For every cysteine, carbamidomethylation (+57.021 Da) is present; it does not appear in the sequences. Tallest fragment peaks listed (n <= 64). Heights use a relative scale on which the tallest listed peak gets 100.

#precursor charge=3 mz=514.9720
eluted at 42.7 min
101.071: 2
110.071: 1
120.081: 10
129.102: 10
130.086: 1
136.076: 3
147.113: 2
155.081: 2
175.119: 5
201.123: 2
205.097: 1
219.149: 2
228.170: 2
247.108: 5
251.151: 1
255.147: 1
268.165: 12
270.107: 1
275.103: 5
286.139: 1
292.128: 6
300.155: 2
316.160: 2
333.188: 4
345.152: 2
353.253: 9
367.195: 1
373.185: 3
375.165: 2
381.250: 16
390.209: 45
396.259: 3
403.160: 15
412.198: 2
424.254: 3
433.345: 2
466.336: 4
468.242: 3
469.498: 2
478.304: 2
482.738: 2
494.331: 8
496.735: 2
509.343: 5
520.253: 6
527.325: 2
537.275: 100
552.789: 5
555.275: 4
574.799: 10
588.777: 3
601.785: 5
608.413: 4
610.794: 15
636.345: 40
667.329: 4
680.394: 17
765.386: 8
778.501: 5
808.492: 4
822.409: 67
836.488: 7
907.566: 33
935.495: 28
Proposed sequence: VKPGLILGEVFGSAR - firm
PTMs: none; Explained intensity: 71%; Measured neutral mass: 1541.894 Da
Fragment annotation: 175.119 -> y1; 333.188 -> y3; 390.209 -> y4; 537.275 -> y5; 636.345 -> y6; 765.386 -> y7; 822.409 -> y8; 935.495 -> y9; 228.170 -> b2; 608.413 -> b6; 907.566 -> b9; 316.160 -> y3-NH3; 373.185 -> y4-NH3; 520.253 -> y5-NH3; 478.304 -> b5-NH3; 381.250 -> b8-NH3(2+); 155.081 -> internal PG; 205.097 -> internal FG; 268.165 -> internal PGL; 286.139 -> internal GEV; 292.128 -> internal FGS; 300.155 -> internal LGE; 396.259 -> internal KPGL; 494.331 -> internal PGLIL; 120.081 -> imm F

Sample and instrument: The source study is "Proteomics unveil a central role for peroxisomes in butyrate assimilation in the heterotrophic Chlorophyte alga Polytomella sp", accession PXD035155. Material from Polytomella sp. SAG 198.80 was analysed. Recorded for this sample: strain: SAG 198.80; material: cells; medium: HBP medium with butyrate (1 gC/L); time: exponential growth phase. Digestion of the proteins employed trypsin. What were the spectra measured on? Q Exactive HF.